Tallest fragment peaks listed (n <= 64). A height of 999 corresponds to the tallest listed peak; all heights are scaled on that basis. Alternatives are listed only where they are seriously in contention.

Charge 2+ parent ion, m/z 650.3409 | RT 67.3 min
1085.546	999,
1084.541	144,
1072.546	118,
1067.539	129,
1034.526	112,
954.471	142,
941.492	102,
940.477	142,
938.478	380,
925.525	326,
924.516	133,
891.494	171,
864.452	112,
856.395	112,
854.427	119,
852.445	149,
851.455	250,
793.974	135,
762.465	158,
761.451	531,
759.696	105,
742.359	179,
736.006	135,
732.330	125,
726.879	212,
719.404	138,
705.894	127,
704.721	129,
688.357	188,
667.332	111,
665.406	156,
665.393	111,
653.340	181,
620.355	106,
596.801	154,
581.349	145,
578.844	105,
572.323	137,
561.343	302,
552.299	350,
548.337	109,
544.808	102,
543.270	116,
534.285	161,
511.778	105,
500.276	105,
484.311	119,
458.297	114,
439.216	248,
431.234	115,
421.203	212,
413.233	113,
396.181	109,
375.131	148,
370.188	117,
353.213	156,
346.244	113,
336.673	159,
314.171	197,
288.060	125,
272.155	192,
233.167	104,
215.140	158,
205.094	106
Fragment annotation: 439.216 y(3)+ | 552.299 y(4)+ | 665.393 y(5)+ | 851.455 y(7)+ | 938.478 y(8)+ | 1085.546 y(9)+ | 543.270 y(9)++ | 215.140 b(2)+ | 421.203 y(3)-H2O+ | 534.285 y(4)-H2O+ | 719.404 y(6)-NH3+ | 1067.539 y(9)-H2O+ | 431.234 b(4)-H2O+
Proposed peptide: TLFSDAILEYK - 0.99
Modified residues: none
Calculated monoisotopic mass: 1298.6758 Da
Mass error: -6.6 ppm
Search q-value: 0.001
Observed mass: 1298.667 Da
Order taken from the database: T1-L2, D5-A6, E9-K11

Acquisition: Biological source: Homo sapiens. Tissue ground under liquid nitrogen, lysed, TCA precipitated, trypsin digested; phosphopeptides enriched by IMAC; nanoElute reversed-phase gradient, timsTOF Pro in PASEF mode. Recorded for this sample: material: esophagogastric junction tissue. Proteins were cut into peptides with trypsin.